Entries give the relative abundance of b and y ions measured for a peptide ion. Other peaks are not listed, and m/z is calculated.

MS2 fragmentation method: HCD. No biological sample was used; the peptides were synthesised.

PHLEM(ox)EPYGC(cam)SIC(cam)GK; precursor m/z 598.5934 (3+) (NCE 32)
-----
- 147.113,5% = y1
- 204.134,13% = y2
- 235.119,26% = b2
- 312.644,14% = b5²⁺
- 348.203,8% = b3
- 362.659,4% = y6²⁺
- 364.165,46% = y3
- 377.165,16% = b6²⁺
- 425.692,28% = b7²⁺
- 477.246,33% = b4
- 477.249,33% = y4
- 521.228,24% = y9²⁺
- 535.734,1% = b9²⁺
- 564.281,34% = y5
- 624.281,22% = b5
- 724.312,24% = y6
- 753.324,91% = b6
- 781.333,100% = y7
- 850.376,5% = b7
- 944.396,30% = y8
- 1013.440,6% = b8
- 1041.449,18% = y9
- 1070.461,5% = b9
-----

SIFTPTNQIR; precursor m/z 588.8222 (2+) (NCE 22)
-----
- 175.119,3% = y1
- 201.123,35% = b2
- 288.203,2% = y2
- 348.192,22% = b3
- 364.706,45% = y6²⁺
- 415.230,11% = y7²⁺
- 416.262,1% = y3
- 449.239,28% = b4
- 488.764,34% = y8²⁺
- 530.305,1% = y4
- 545.306,1% = y9²⁺
- 546.292,1% = b5
- 631.352,3% = y5
- 728.405,100% = y6
- 829.453,31% = y7
- 889.441,1% = b8
- 976.521,42% = y8
- 1002.525,1% = b9
-----

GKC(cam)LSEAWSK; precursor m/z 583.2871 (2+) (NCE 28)
-----
- 147.113,15% = y1
- 186.124,80% = b2
- 234.145,25% = y2
- 346.154,28% = b3
- 420.224,12% = y3
- 459.238,19% = b4
- 490.729,12% = y8²⁺
- 491.261,17% = y4
- 510.234,4% = b9²⁺
- 546.270,4% = b5
- 554.776,16% = y9²⁺
- 620.304,12% = y5
- 675.313,4% = b6
- 707.336,48% = y6
- 746.350,9% = b7
- 820.420,43% = y7
- 932.429,11% = b8
- 980.451,100% = y8
- 1019.461,9% = b9
-----

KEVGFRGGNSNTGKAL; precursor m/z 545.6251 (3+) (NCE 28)
-----
- 132.102,11% = y1
- 203.139,38% = y2
- 258.145,7% = b2
- 331.234,5% = y3
- 357.213,8% = b3
- 359.206,2% = b6²⁺
- 388.255,4% = y4
- 473.249,4% = b9²⁺
- 489.303,3% = y5
- 516.765,2% = b10²⁺
- 537.786,2% = y11²⁺
- 561.303,2% = b5
- 573.786,11% = b11²⁺
- 611.320,4% = y12²⁺
- 624.310,26% = b12²⁺
- 639.831,33% = y13²⁺
- 652.821,63% = b13²⁺
- 689.365,98% = y14²⁺
- 690.378,15% = y7
- 716.868,69% = b14²⁺
- 752.387,8% = b15²⁺
- 753.887,100% = y15²⁺
- 1304.634,2% = b13
-----

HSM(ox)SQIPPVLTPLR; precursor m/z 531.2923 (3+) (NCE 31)
-----
- 175.119,8% = y1
- 225.098,2% = b2
- 288.203,2% = y2
- 294.116,6% = b5²⁺
- 350.658,2% = b6²⁺
- 372.134,3% = b3
- 385.256,8% = y3
- 398.258,20% = y7²⁺
- 399.184,1% = b7²⁺
- 446.784,100% = y8²⁺
- 447.711,1% = b8²⁺
- 459.166,3% = b4
- 486.303,11% = y4
- 587.224,34% = b5
- 599.388,21% = y5
- 698.456,11% = y6
- 700.308,44% = b6
- 795.509,49% = y7
- 892.561,32% = y8
-----

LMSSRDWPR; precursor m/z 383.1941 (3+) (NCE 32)
-----
- 175.119,33% = y1
- 245.132,3% = b2
- 272.172,16% = y2
- 365.193,2% = y5²⁺
- 408.709,5% = y6²⁺
- 452.225,100% = y7²⁺
- 458.251,59% = y3
- 517.745,88% = y8²⁺
- 573.278,13% = y4
-----

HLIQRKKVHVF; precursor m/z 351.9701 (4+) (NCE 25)
-----
- 166.086,54% = y1
- 251.150,13% = b2
- 265.155,6% = y2
- 302.199,3% = b7³⁺
- 315.192,2% = y5²⁺
- 364.234,3% = b3
- 380.909,100% = b9³⁺
- 388.748,2% = b6²⁺
- 413.931,90% = b10³⁺
- 423.271,5% = y10³⁺
- 501.282,2% = y4
- 502.330,19% = b8²⁺
- 521.319,5% = y8²⁺
- 570.859,18% = b9²⁺
-----

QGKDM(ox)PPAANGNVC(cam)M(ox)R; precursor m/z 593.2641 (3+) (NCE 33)
-----
- 175.119,13% = y1
- 186.087,7% = b2
- 322.154,15% = y2
- 337.152,12% = b6²⁺
- 385.679,13% = b7²⁺
- 421.197,54% = b8²⁺
- 456.716,30% = b9²⁺
- 482.185,53% = y3
- 513.737,15% = b10²⁺
- 553.247,20% = y10²⁺
- 576.245,13% = b5
- 581.253,30% = y4
- 599.269,11% = b12²⁺
- 673.297,38% = b6
- 695.296,32% = y5
- 752.318,73% = y6
- 841.387,20% = b8
- 866.361,77% = y7
- 912.424,21% = b9
- 937.398,100% = y8
- 1105.488,18% = y10
-----

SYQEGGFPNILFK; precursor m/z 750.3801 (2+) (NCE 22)
-----
- 147.113,23% = y1
- 251.103,23% = b2
- 294.181,31% = y2
- 379.161,36% = b3
- 407.265,24% = y3
- 508.204,32% = b4
- 565.225,8% = b5
- 622.247,9% = b6
- 625.332,43% = y11²⁺
- 731.445,100% = y6
- 769.315,18% = b7
- 878.513,17% = y7
- 935.535,22% = y8
- 992.556,76% = y9
- 1093.495,10% = b10
- 1121.599,63% = y10
- 1249.658,10% = y11
- 1353.647,7% = b12
-----

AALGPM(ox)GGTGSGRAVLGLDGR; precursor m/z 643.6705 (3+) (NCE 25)
-----
- 143.081,12% = b2
- 175.119,2% = y1
- 232.140,22% = y2
- 256.166,16% = b3
- 313.187,18% = b4
- 347.167,1% = y3
- 517.273,3% = y5
- 550.812,2% = y11²⁺
- 557.275,4% = b6
- 565.275,1% = b13²⁺
- 579.323,6% = y12²⁺
- 614.297,2% = b7
- 629.847,6% = y13²⁺
- 630.357,10% = y6
- 650.327,3% = b15²⁺
- 658.357,10% = y14²⁺
- 686.868,42% = y15²⁺
- 706.869,1% = b16²⁺
- 760.386,12% = y16²⁺
- 808.912,73% = y17²⁺
- 837.423,100% = y18²⁺
- 849.436,3% = b19²⁺
- 893.965,19% = y19²⁺
-----

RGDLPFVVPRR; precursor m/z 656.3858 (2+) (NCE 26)
-----
- 175.119,71% = y1
- 329.157,27% = b3
- 442.241,6% = b4
- 492.311,2% = y8²⁺
- 539.294,2% = b5
- 569.330,12% = b10²⁺
- 578.335,100% = y10²⁺
- 870.531,4% = y7
- 884.499,2% = b8
- 983.615,17% = y8
- 1137.653,43% = b10
-----